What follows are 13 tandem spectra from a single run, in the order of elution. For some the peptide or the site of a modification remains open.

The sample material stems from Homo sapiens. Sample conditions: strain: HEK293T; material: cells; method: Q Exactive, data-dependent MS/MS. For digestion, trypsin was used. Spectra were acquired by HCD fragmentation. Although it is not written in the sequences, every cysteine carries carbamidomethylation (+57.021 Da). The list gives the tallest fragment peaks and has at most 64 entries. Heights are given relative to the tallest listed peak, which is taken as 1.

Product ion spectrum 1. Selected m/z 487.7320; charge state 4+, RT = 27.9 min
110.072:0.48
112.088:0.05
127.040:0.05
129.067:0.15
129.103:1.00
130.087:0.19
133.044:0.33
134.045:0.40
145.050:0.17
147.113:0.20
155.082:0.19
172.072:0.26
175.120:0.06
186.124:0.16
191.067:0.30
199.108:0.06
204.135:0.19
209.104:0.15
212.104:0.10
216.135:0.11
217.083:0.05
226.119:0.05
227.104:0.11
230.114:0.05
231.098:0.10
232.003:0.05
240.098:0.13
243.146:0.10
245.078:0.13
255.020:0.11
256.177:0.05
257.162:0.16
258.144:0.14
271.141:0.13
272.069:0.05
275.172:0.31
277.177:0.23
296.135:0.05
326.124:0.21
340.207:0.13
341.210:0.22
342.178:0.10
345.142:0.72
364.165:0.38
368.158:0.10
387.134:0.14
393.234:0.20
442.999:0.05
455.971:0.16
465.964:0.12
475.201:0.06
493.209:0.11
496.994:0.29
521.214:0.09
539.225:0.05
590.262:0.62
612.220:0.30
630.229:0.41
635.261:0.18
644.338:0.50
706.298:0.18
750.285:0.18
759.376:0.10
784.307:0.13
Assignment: RVHTGERPHQCPECGK
Match confidence: 99%
Bond coverage: 8 of 15
Labelled peaks: 147.11 -> y(1)+; 204.14 -> y(2)+; 364.17 -> y(3)+; 493.21 -> y(4)+; 590.26 -> y(5)+; 750.29 -> y(6)+; 256.18 -> b(2)+; 393.23 -> b(3)+; 129.10 -> y(1)-H2O+; 130.09 -> y(1)-NH3+; 186.12 -> y(2)-H2O+; 475.20 -> y(4)-H2O+; 296.14 -> int. HTG; 387.13 -> int. CPE; 110.07 -> imm(H); 112.09 -> imm(R-NH3); 133.04 -> imm(C(cam))

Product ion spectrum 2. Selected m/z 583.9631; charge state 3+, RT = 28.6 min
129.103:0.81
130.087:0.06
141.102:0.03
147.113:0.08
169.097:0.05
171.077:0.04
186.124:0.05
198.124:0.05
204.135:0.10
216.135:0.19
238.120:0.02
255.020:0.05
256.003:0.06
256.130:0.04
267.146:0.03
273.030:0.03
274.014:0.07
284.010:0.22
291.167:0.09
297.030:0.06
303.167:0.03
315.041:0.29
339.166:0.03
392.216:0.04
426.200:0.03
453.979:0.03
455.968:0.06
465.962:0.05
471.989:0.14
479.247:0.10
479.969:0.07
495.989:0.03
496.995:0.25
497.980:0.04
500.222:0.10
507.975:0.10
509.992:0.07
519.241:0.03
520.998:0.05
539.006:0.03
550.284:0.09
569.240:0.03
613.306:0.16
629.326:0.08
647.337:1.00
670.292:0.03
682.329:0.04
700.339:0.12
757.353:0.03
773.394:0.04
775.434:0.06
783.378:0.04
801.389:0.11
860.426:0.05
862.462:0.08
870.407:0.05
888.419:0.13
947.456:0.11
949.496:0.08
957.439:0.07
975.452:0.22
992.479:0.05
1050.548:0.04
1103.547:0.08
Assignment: GDRGNISTSSKPASTSGK
Match confidence: 99%
Bond coverage: 13 of 17
Labelled peaks: 147.11 -> y(1)+; 204.14 -> y(2)+; 291.17 -> y(3)+; 392.22 -> y(4)+; 479.25 -> y(5)+; 550.28 -> y(6)+; 647.34 -> y(7)+; 775.43 -> y(8)+; 862.46 -> y(9)+; 949.50 -> y(10)+; 1050.55 -> y(11)+; 500.22 -> b(5)+; 613.31 -> b(6)+; 700.34 -> b(7)+; 801.39 -> b(8)+; 888.42 -> b(9)+; 975.45 -> b(10)+; 1103.55 -> b(11)+; 129.10 -> y(1)-H2O+; 130.09 -> y(1)-NH3+; 186.12 -> y(2)-H2O+; 629.33 -> y(7)-H2O+; 682.33 -> b(7)-H2O+; 783.38 -> b(8)-H2O+; 870.41 -> b(9)-H2O+; 957.44 -> b(10)-H2O+; 773.39 -> a(8)+; 860.43 -> a(9)+; 947.46 -> a(10)+; 141.10 -> int. PA-CO; 169.10 -> int. PA; 198.12 -> int. SK-H2O; 216.14 -> int. SK; 238.12 -> int. PAS-H2O; 256.13 -> int. PAS; 303.17 -> int. SSK

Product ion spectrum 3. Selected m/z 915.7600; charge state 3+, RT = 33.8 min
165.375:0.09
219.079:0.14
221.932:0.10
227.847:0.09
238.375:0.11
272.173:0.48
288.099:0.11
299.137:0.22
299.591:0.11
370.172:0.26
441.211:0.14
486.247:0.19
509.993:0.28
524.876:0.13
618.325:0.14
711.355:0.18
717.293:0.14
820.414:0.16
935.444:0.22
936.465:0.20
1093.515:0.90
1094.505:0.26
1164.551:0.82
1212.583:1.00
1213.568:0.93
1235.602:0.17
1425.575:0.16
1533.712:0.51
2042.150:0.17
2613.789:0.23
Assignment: SQNRPQGQSTQPSNAAGTN(deam)TTSASTPR
Match confidence: 90%
Bond coverage: 10 of 26
Labelled peaks: 272.17 -> y(2)+; 618.33 -> y(6)+; 820.41 -> y(8)+; 935.44 -> y(9)+; 1093.52 -> y(11)+; 1164.55 -> y(12)+; 1235.60 -> y(13)+; 1533.71 -> y(16)+; 486.25 -> b(4)+; 711.36 -> b(6)+; 1212.58 -> b(11)+; 299.14 -> int. PSN; 370.17 -> int. PSNA; 441.21 -> int. PSNAA

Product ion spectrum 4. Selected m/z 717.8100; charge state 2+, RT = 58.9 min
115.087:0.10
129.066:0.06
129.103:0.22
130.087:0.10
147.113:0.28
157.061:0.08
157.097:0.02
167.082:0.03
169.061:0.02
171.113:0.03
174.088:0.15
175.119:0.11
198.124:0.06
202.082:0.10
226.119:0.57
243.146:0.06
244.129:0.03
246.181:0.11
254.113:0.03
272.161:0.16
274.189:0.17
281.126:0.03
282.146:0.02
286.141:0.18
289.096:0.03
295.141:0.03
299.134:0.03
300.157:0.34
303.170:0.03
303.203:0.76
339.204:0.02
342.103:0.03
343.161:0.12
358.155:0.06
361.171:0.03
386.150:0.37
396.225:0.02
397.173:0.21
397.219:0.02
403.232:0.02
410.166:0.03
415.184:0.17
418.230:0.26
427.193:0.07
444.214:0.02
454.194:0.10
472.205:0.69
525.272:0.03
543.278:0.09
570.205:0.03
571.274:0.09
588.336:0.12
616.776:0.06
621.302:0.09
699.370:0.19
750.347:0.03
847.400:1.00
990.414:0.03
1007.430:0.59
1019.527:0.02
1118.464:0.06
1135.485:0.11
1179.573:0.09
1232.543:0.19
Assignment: NSPQCPESMEVR at M+1
Match confidence: 90%
Bond coverage: 9 of 11
Labelled peaks: 175.12 -> y(1)+; 274.19 -> y(2)+; 403.23 -> y(3)+; 621.30 -> y(5)+; 750.35 -> y(6)+; 847.40 -> y(7)+; 1007.43 -> y(8)+; 1135.49 -> y(9)+; 1232.54 -> y(10)+; 616.78 -> y(10)++; 202.08 -> b(2)+; 299.13 -> b(3)+; 427.19 -> b(4)+; 990.41 -> y(8)-NH3+; 1118.46 -> y(9)-NH3+; 281.13 -> b(3)-H2O+; 410.17 -> b(4)-NH3+; 570.21 -> b(5)-NH3+; 174.09 -> a(2)+; 386.15 -> int. PQC

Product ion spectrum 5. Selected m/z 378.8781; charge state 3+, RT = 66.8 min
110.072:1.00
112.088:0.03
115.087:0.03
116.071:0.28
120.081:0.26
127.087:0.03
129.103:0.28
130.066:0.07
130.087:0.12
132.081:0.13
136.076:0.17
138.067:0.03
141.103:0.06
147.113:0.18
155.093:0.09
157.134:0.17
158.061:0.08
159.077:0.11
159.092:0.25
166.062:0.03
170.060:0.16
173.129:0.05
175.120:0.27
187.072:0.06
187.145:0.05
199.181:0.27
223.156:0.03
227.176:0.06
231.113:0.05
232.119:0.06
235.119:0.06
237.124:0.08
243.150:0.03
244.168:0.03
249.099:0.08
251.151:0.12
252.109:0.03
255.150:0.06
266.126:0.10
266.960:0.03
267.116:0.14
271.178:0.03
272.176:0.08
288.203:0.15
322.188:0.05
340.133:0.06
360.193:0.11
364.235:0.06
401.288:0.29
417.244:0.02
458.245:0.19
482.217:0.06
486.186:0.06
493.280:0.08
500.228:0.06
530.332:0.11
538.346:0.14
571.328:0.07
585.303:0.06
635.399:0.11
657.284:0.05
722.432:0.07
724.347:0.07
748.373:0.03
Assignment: HQFSPHILR
Match confidence: 99%
Bond coverage: 7 of 8
Labelled peaks: 175.12 -> y(1)+; 288.20 -> y(2)+; 401.29 -> y(3)+; 538.35 -> y(4)+; 635.40 -> y(5)+; 722.43 -> y(6)+; 266.13 -> b(2)+; 500.23 -> b(4)+; 271.18 -> y(2)-NH3+; 249.10 -> b(2)-NH3+; 482.22 -> b(4)-H2O+; 364.24 -> int. HIL; 110.07 -> imm(H); 112.09 -> imm(R-NH3); 120.08 -> imm(F)

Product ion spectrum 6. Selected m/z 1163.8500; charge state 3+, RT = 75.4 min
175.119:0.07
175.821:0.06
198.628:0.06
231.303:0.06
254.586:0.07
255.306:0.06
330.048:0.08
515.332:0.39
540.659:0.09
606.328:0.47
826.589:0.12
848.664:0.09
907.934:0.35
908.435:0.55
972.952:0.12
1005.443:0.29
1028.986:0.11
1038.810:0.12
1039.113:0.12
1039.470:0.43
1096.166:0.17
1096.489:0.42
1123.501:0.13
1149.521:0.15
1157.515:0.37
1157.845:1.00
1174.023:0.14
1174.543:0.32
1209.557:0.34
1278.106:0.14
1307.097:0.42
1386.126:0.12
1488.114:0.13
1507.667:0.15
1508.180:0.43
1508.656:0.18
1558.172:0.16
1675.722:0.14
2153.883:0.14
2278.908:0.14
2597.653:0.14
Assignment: SDTATGGESAGHATSSQEPSGCSDQRPAEDLNIR at M+1
Match confidence: 50%
Not ruled out: SDTATGGESAGHATSSQ(deam)EPSGCSDQRPAEDLNIR (confidence 10%)
Labelled peaks for the leading candidate: 175.12 -> y(1)+; 515.33 -> y(4)+; 606.33 -> y(10)++; 907.93 -> y(16)++; 1123.50 -> y(20)++; 1174.02 -> y(21)++; 1209.56 -> y(22)++; 1278.11 -> y(23)++; 1096.17 -> y(32)+++; 1157.52 -> parent-H2O+++; 1157.85 -> parent-NH3+++; 908.44 -> y(16)++ isotope

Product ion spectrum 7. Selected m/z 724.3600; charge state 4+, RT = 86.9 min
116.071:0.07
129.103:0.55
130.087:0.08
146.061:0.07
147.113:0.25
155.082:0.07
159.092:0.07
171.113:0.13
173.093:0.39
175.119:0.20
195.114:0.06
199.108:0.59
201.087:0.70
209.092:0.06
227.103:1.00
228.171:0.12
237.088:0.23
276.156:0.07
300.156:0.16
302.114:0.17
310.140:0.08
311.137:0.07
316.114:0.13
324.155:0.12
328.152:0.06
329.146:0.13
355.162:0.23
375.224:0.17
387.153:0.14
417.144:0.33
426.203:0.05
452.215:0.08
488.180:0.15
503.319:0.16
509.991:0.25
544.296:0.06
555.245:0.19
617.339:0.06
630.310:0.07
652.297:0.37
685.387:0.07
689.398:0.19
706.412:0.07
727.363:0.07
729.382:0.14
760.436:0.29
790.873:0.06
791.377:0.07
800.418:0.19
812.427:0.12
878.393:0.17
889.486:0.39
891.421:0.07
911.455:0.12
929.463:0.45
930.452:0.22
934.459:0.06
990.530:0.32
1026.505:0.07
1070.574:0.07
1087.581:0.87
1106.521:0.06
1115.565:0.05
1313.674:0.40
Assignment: AEVKKEDEPPEQAEPEPTEAWKVEK at M+1
Match confidence: 90%
Bond coverage: 16 of 24
Labelled peaks: 147.11 -> y(1)+; 276.16 -> y(2)+; 375.22 -> y(3)+; 503.32 -> y(4)+; 689.40 -> y(5)+; 760.44 -> y(6)+; 889.49 -> y(7)+; 990.53 -> y(8)+; 1087.58 -> y(9)+; 544.30 -> y(9)++; 1313.67 -> y(11)+; 934.46 -> y(16)++; 201.09 -> b(2)+; 300.16 -> b(3)+; 685.39 -> b(6)+; 800.42 -> b(7)+; 929.46 -> b(8)+; 1026.51 -> b(9)+; 790.87 -> b(14)++; 129.10 -> y(1)-H2O+; 130.09 -> y(1)-NH3+; 911.46 -> b(8)-H2O+; 173.09 -> a(2)+; 171.11 -> int. PT-CO; 195.11 -> int. PP; 199.11 -> int. PT; 209.09 -> int. EP-H2O; 227.10 -> int. EP; 228.17 -> int. VK; 310.14 -> int. EPT-H2O; 311.14 -> int. EQA-H2O; 324.16 -> int. EPP; 328.15 -> int. EPT; 329.15 -> int. EQA; 355.16 -> int. PEQ; 426.20 -> int. PEQA; 452.22 -> int. PPEQ; 555.25 -> int. PEQAE; 652.30 -> int. PPEQAE; 159.09 -> imm(W); 791.38 -> b(14)++ isotope

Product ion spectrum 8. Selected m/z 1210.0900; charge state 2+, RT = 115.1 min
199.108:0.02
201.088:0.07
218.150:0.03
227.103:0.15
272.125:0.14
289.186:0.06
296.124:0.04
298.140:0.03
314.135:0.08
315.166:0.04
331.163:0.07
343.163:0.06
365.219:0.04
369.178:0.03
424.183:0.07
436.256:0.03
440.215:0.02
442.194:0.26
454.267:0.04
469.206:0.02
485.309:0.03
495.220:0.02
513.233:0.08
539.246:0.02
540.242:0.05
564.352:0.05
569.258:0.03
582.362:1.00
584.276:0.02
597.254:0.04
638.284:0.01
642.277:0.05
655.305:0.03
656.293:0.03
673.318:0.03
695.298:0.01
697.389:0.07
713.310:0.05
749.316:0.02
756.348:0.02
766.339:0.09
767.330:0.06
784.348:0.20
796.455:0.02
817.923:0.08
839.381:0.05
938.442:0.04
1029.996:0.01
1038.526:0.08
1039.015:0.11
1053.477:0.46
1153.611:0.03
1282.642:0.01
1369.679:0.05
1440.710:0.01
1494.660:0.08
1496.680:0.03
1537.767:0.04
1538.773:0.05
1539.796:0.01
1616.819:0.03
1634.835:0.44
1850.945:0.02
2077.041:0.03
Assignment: AEAAPESQPPASEDLEVDPPVAAK at M+1
Match confidence: 90%
Bond coverage: 18 of 23
Labelled peaks: 218.15 -> y(2)+; 289.19 -> y(3)+; 485.31 -> y(5)+; 582.36 -> y(6)+; 697.39 -> y(7)+; 796.46 -> y(8)+; 1153.61 -> y(11)+; 1282.64 -> y(12)+; 1369.68 -> y(13)+; 1440.71 -> y(14)+; 1537.77 -> y(15)+; 1634.84 -> y(16)+; 817.92 -> y(16)++; 1038.53 -> y(20)++; 201.09 -> b(2)+; 272.13 -> b(3)+; 343.16 -> b(4)+; 440.22 -> b(5)+; 569.26 -> b(6)+; 656.29 -> b(7)+; 784.35 -> b(8)+; 1616.82 -> y(16)-H2O+; 1030.00 -> y(20)-NH3++; 638.28 -> b(7)-H2O+; 766.34 -> b(8)-H2O+; 767.33 -> b(8)-NH3+; 315.17 -> a(4)+; 199.11 -> int. PE-CO; 227.10 -> int. PE; 296.12 -> int. PES-H2O; 298.14 -> int. APE; 314.14 -> int. PES; 365.22 -> int. PPVA; 369.18 -> int. EAAP; 436.26 -> int. PPVAA; 442.19 -> int. PESQ; 539.25 -> int. PESQP; 597.25 -> int. PPASED; 1538.77 -> y(15)+ isotope

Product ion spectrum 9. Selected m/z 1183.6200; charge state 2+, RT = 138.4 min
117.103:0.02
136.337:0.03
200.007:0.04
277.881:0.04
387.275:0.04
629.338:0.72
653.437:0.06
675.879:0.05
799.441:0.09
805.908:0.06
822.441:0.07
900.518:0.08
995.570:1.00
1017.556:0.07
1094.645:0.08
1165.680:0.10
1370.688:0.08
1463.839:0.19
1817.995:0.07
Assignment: VTTSCPQQGLQAVPVGIPAASQR at M+1
Match confidence: 85%
Bond coverage: 6 of 22
Labelled peaks: 629.34 -> y(6)+; 799.44 -> y(8)+; 995.57 -> y(10)+; 1094.65 -> y(11)+; 1165.68 -> y(12)+; 1463.84 -> y(15)+; 1370.69 -> b(13)+

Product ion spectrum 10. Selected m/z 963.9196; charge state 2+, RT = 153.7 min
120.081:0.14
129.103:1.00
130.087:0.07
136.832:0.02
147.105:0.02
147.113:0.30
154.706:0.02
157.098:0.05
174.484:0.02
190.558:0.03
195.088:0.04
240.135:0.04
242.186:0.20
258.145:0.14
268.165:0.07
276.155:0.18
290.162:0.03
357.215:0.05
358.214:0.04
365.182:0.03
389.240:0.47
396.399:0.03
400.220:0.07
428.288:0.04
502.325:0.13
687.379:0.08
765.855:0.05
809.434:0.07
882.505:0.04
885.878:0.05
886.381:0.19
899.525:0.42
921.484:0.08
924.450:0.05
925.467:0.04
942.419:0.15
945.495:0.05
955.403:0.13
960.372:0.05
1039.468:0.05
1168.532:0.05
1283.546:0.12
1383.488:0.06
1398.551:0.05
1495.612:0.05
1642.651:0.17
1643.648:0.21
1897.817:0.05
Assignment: (carb)-LKDEDDEDDCFILEK
Match confidence: 99%
Bond coverage: 12 of 14
Labelled peaks: 147.11 -> y(1)+; 276.16 -> y(2)+; 389.24 -> y(3)+; 502.33 -> y(4)+; 809.43 -> y(6)+; 924.45 -> y(7)+; 1039.47 -> y(8)+; 1168.53 -> y(9)+; 1283.55 -> y(10)+; 1642.65 -> y(13)+; 885.88 -> y(14)++; 157.10 -> b(1)+; 400.22 -> b(3)+; 130.09 -> y(1)-NH3+; 258.15 -> y(2)-H2O+; 268.17 -> b(2)-NH3+; 129.10 -> a(1)+; 955.40 -> parent-NH3++; 120.08 -> imm(F); 1643.65 -> y(13)+ isotope

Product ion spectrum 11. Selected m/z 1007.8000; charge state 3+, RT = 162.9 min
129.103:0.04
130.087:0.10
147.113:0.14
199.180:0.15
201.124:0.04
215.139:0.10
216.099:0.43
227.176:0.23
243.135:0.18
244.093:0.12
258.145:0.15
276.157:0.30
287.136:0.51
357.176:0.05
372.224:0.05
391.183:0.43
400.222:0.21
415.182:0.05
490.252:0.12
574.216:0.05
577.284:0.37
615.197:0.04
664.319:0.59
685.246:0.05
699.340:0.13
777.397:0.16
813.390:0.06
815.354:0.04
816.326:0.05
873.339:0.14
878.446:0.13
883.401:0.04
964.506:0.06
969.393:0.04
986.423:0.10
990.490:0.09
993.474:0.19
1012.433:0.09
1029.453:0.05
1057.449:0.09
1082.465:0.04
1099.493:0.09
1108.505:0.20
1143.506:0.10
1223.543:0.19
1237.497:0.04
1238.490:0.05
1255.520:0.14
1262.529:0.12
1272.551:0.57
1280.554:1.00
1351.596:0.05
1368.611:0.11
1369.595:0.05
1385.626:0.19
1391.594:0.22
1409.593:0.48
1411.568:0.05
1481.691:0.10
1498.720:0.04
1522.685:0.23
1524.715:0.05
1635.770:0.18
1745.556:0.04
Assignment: SQALGNQNSENEILLEGDDDTLSSVDEK at M+1
Match confidence: 90%
Bond coverage: 23 of 27
Labelled peaks: 147.11 -> y(1)+; 276.16 -> y(2)+; 391.18 -> y(3)+; 490.25 -> y(4)+; 577.28 -> y(5)+; 664.32 -> y(6)+; 777.40 -> y(7)+; 878.45 -> y(8)+; 993.47 -> y(9)+; 1108.51 -> y(10)+; 1223.54 -> y(11)+; 1280.55 -> y(12)+; 1409.59 -> y(13)+; 1522.69 -> y(14)+; 1635.77 -> y(15)+; 216.10 -> b(2)+; 287.14 -> b(3)+; 400.22 -> b(4)+; 699.34 -> b(7)+; 813.39 -> b(8)+; 1029.45 -> b(10)+; 1143.51 -> b(11)+; 1272.55 -> b(12)+; 1385.63 -> b(13)+; 1498.72 -> b(14)+; 129.10 -> y(1)-H2O+; 130.09 -> y(1)-NH3+; 258.15 -> y(2)-H2O+; 1262.53 -> y(12)-H2O+; 1391.59 -> y(13)-H2O+; 883.40 -> b(9)-NH3+; 1012.43 -> b(10)-NH3+; 1255.52 -> b(12)-NH3+; 1368.61 -> b(13)-NH3+; 1481.69 -> b(14)-NH3+; 372.22 -> a(4)+; 199.18 -> int. IL-CO; 201.12 -> int. LS; 215.14 -> int. TL; 227.18 -> int. IL; 243.14 -> int. EI; 244.09 -> int. EN; 357.18 -> int. NEI; 415.18 -> int. LEGD

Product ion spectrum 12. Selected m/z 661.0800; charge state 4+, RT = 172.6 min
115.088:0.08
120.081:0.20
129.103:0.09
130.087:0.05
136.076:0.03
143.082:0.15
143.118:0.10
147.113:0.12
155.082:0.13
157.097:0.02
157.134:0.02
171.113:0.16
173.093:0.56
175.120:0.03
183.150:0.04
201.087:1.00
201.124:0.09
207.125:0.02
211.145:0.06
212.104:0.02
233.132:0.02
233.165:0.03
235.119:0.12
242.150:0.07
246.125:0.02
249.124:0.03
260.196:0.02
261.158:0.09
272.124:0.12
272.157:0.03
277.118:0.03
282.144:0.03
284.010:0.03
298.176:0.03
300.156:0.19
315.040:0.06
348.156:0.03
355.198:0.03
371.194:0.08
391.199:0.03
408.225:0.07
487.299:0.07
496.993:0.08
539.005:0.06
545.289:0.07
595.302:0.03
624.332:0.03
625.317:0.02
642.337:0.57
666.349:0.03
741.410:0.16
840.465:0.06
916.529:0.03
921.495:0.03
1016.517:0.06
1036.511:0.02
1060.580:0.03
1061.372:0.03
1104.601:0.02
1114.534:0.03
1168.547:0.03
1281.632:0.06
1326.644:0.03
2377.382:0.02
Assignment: AEVAAEFLNDRVPN(deam)CNVVPHFNK
Match confidence: 50%
Not ruled out: AEVAAEFLNDRVPNCNVVPHFNK at M+1 (confidence 20%); AEVAAEFLNDRVPNCN(deam)VVPHFNK (confidence 15%); AEVAAEFLN(deam)DRVPNCNVVPHFNK (confidence 10%)
Labelled peaks for the leading candidate: 147.11 -> y(1)+; 261.16 -> y(2)+; 408.23 -> y(3)+; 545.29 -> y(4)+; 642.34 -> y(5)+; 741.41 -> y(6)+; 840.47 -> y(7)+; 1114.53 -> y(9)+; 1326.64 -> y(11)+; 201.09 -> b(2)+; 300.16 -> b(3)+; 371.19 -> b(4)+; 129.10 -> y(1)-H2O+; 130.09 -> y(1)-NH3+; 391.20 -> y(3)-NH3+; 625.32 -> y(5)-NH3+; 282.14 -> b(3)-H2O+; 173.09 -> a(2)+; 272.16 -> a(3)+; 115.09 -> int. AA-CO; 143.08 -> int. AA; 143.12 -> int. VA-CO; 171.11 -> int. VA; 207.13 -> int. PH-CO; 235.12 -> int. PH; 242.15 -> int. VAA; 249.12 -> int. EF-CO; 272.12 -> int. AAE; 277.12 -> int. EF; 348.16 -> int. AEF; 120.08 -> imm(F)

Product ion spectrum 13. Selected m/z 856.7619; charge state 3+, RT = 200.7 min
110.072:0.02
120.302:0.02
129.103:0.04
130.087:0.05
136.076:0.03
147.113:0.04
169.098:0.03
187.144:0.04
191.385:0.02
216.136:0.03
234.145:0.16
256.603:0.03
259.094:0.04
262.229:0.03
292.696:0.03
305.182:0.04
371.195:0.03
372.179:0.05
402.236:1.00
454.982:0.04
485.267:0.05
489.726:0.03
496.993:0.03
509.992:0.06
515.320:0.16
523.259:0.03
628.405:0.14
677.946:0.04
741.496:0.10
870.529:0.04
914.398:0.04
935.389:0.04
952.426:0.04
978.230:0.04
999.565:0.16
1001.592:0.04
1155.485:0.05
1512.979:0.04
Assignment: NGPGFHNDIDSNSTIQ(deam)EILIPASK
Match confidence: 60%
Not ruled out: N(deam)GPGFHNDIDSNSTIQEILIPASK (confidence 15%); NGPGFHNDIDSN(deam)STIQEILIPASK (confidence 10%)
Labelled peaks for the leading candidate: 147.11 -> y(1)+; 234.15 -> y(2)+; 305.18 -> y(3)+; 402.24 -> y(4)+; 515.32 -> y(5)+; 628.41 -> y(6)+; 870.53 -> y(8)+; 999.57 -> y(9)+; 952.43 -> b(9)+; 914.40 -> b(17)++; 129.10 -> y(1)-H2O+; 130.09 -> y(1)-NH3+; 216.14 -> y(2)-H2O+; 169.10 -> int. PA; 259.09 -> int. Q(deam)E; 372.18 -> int. IQ(deam)E; 110.07 -> imm(H)